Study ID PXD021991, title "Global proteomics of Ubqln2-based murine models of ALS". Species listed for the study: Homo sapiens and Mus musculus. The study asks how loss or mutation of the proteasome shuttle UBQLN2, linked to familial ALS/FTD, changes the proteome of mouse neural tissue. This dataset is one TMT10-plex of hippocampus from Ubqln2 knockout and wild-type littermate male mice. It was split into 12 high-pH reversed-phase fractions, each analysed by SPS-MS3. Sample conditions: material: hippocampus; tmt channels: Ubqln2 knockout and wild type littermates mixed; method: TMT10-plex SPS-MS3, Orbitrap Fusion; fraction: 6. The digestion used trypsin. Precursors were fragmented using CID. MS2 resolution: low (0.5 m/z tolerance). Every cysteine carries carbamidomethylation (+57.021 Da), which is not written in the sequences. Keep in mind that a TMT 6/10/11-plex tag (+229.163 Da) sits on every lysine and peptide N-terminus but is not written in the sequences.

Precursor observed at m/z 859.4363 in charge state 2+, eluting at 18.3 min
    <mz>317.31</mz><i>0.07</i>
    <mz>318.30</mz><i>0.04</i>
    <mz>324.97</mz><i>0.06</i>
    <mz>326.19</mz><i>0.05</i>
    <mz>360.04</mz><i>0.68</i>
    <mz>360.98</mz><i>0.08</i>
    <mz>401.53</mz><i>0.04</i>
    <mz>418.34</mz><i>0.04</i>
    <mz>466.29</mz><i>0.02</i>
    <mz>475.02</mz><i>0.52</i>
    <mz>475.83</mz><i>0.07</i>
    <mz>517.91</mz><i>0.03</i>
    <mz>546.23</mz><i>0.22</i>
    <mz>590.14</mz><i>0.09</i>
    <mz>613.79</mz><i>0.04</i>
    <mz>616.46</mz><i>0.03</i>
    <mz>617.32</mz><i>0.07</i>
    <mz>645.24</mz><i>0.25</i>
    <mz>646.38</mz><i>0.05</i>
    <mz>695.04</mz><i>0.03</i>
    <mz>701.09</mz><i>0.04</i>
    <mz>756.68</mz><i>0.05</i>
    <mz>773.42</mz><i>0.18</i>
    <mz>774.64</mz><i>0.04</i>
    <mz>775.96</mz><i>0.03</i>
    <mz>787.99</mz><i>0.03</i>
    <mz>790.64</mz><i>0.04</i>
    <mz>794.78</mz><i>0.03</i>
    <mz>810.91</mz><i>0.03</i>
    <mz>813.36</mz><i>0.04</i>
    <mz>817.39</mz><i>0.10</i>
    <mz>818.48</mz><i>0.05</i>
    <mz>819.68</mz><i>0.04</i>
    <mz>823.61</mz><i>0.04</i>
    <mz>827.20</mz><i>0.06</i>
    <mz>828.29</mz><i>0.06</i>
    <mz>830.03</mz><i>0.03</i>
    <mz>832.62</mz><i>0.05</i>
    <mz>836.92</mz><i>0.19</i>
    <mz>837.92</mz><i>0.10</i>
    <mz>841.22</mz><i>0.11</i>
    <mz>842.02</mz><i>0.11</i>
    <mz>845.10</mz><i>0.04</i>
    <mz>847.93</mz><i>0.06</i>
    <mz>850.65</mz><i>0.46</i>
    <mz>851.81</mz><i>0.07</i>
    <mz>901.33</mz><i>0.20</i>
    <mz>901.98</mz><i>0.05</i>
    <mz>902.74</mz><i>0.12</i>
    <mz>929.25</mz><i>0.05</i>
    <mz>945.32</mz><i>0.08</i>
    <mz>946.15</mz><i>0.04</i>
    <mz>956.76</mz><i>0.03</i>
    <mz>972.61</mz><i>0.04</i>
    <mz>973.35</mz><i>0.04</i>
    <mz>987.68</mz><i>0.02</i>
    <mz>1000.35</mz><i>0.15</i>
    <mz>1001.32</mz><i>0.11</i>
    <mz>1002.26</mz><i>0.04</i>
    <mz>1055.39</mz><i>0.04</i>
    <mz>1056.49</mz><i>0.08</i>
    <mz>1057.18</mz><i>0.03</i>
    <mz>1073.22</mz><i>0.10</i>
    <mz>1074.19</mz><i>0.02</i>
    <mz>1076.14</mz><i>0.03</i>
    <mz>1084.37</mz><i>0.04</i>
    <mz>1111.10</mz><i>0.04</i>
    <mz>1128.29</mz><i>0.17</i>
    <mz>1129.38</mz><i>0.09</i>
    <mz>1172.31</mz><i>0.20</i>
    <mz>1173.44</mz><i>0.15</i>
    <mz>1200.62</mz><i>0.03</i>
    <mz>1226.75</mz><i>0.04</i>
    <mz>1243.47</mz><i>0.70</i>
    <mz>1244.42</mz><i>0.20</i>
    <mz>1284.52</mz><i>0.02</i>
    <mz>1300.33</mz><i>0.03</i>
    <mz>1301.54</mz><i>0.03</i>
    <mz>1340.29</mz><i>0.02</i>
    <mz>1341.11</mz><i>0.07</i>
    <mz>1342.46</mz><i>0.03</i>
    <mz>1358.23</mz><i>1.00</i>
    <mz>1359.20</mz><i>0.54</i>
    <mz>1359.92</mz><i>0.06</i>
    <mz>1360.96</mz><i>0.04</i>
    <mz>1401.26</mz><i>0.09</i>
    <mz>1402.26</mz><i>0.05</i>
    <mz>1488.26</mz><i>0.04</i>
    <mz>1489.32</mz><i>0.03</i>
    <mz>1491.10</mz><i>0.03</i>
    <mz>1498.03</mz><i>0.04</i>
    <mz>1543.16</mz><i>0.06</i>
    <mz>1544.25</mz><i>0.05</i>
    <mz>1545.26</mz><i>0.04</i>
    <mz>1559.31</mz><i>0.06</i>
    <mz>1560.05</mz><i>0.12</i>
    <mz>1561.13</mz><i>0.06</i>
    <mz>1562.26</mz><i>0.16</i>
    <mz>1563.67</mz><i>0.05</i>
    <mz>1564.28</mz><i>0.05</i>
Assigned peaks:
- 360.04: y3
- 475.02: y4
- 590.14: y5
- 817.39: y7
- 945.32: y8
- 1073.22: y9
- 1172.31: y10
- 1300.33: y11
- 1401.26: y12
- 546.23: b3
- 645.24: b4
- 773.42: b5
- 901.33: b6
- 1000.35: b7
- 1128.29: b8
- 1243.47: b9
- 1358.23: b10
- 1055.39: y9-H2O
- 617.32: a4
- 850.65: prec-H2O²⁺
- 360.98: y3 isotope
- 475.83: y4 isotope
- 646.38: b4 isotope
- 818.48: y7 isotope
- 946.15: y8 isotope
- 1001.32: b7 isotope
- 1074.19: y9 isotope
- 1129.38: b8 isotope
- 1173.44: y10 isotope
- 1244.42: b9 isotope
- 1359.20: b10 isotope
- 1402.26: y12 isotope
Best hit: STQVQQVQDDGQR (confidence 99%)
Modifications: only the fixed ones
Monoisotopic mass: 1716.8594 Da
Cleavages seen: 10 of 12
Source protein: Spectrin beta chain (Sptbn2, Q68FG2)
Protein positions: 1853-1865
Taxon: Mus musculus
Observed mass: 1716.858 Da
Order taken from the database: G11-R13